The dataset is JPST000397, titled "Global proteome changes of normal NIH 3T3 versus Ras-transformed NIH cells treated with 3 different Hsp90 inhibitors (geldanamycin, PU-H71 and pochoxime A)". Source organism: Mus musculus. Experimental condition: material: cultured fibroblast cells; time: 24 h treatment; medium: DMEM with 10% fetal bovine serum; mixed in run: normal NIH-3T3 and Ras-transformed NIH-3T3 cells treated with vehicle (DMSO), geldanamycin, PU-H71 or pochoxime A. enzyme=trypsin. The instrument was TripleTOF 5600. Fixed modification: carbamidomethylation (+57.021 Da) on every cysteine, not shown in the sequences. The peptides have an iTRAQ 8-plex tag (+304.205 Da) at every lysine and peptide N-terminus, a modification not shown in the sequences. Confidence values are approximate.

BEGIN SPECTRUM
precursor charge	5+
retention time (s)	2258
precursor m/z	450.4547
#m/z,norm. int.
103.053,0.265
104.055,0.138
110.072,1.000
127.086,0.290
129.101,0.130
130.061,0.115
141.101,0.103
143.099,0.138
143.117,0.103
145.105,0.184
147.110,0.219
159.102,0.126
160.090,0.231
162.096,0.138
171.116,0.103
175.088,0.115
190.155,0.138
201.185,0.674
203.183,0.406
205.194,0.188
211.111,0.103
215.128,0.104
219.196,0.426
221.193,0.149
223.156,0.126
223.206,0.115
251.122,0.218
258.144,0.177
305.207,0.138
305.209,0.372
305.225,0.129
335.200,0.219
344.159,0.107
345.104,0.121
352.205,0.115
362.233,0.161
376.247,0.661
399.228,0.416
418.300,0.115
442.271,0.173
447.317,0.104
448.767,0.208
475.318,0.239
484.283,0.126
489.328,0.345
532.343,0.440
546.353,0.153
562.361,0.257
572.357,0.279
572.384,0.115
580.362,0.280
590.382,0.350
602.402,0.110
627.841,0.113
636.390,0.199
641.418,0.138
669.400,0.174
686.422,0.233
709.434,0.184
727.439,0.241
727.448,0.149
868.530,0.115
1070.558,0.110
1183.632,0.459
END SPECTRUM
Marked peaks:
580.362 y2 +EK
362.233 b1 +G
475.318 b2 +L
532.343 b3 +G
669.400 b4 +H
335.200 b4++
399.228 b5++ +Q
448.767 b6++ +V
484.283 b7++ +A
1183.632 b9 +TD
627.841 b10++ +A
562.361 y2-H2O
447.317 a2
104.055 imm M
110.072 imm H
Peptide: GLGHQVATDALVAMEK (very high, 99%)
Calculated monoisotopic mass: 2247.2507 Da
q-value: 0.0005
Neutral mass: 2247.237 Da
Stretches of unproven order: T8-D9, L11-M14, E15-K16